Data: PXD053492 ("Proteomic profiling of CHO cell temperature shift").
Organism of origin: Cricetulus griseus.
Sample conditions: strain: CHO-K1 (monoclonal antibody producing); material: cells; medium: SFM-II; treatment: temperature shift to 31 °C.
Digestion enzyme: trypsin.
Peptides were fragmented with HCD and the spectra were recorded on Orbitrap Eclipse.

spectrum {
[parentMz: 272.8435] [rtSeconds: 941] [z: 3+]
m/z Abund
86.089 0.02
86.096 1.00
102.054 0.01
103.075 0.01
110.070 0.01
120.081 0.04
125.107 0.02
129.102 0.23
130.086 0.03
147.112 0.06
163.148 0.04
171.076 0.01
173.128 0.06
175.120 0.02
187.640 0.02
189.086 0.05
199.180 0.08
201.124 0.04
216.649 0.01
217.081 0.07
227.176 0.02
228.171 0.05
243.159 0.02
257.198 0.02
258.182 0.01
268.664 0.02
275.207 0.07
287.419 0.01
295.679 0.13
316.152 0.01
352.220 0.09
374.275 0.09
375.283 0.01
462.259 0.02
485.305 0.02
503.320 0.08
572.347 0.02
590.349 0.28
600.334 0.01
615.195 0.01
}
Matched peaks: y1 +K 147.112, y2 +K 275.207, y3 +V 374.275, y3++ 187.640, y4 +E 503.320, y5 +S 590.349, y5++ 295.679, y6++ +L 352.220, b2 +LL 227.176, y1-H2O 129.102, y1-NH3 130.086, y2-H2O 257.198, y2-NH3 258.182, y4-H2O 485.305, y4-H2O++ 243.159, a2 199.180, int(LS-CO) 173.128, int(SE-CO) 189.086, int(LS) 201.124, int(SE) 217.081, int(VK) 228.171, int(SEV) 316.152, immonium L/I 86.096, immonium E 102.054
Interpretation: LLSEVKK (0.99)
Mods: none
Elemental formula: C37H69N9O11
Theoretical neutral mass: 815.5117 Da
Precursor mass error: -3.6 ppm
Bond coverage: 6 of 6